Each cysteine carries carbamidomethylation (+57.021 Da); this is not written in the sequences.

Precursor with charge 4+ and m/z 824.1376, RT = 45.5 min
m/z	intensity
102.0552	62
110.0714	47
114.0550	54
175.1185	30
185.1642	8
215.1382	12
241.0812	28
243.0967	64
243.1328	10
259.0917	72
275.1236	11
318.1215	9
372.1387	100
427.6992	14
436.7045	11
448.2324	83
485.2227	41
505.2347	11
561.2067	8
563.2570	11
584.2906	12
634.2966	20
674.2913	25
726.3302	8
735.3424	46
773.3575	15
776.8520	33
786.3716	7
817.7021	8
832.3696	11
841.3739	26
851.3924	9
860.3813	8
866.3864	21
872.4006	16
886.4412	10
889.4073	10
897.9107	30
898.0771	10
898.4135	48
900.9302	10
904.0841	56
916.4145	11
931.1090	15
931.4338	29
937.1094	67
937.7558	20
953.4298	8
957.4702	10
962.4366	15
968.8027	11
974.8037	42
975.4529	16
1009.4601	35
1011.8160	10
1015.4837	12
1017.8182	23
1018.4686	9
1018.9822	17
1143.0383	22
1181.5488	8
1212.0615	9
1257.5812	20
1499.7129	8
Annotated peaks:
y1: 175.1185
y3: 448.2324
y4: 563.2570
y5: 634.2966
y6: 735.3424
y7: 872.4006
y7^2: 436.7045
y8: 1009.4601
y8^2: 505.2347
y12^2: 726.3302
y13^2: 776.8520
y14^2: 841.3739
y15^2: 897.9107
y16^2: 962.4366
y17^2: 1018.9822
y21^3: 866.3864
y22^3: 904.0841
y23^3: 937.1094
y24^3: 974.8037
y25^3: 1017.8182
b1: 114.0550
b2: 243.0967
b3: 372.1387
b4: 485.2227
b5: 584.2906
b10: 1257.5812
b12: 1499.7129
b19^2: 1143.0383
y2-17: 318.1215
y7-18^2: 427.6992
y14-18^2: 832.3696
y15-17^2: 889.4073
y16-18^2: 953.4298
internal EL-28: 215.1382
internal EE-18: 241.0812
internal EL: 243.1328
internal EE: 259.0917
internal HH: 275.1236
internal ERCD: 561.2067
E immonium: 102.0552
H immonium: 110.0714
y15^2 13C: 898.4135
Top hit: (+42.01)-AEELVLERCDLELETNGRDHHTADLCR 99%
Mods: acetylation on the N-terminus; Chemical formula: C134H217N43O50S2; Share of listed intensity explained: 82%; Bond coverage: 19 of 26; Protein match: Protein-glutamine gamma-glutamyltransferase 2 (TGM2, P21980); Location: 2-28; Neutral mass: 3292.521 Da

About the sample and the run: organism=Homo sapiens. Sample details: strain: SW480; material: colon carcinoma cells; treatment: KP1537; extract: cytoplasmic fraction; method: shotgun LC-MS/MS, Q Exactive. Digestion of the proteins employed trypsin. These are HCD spectra.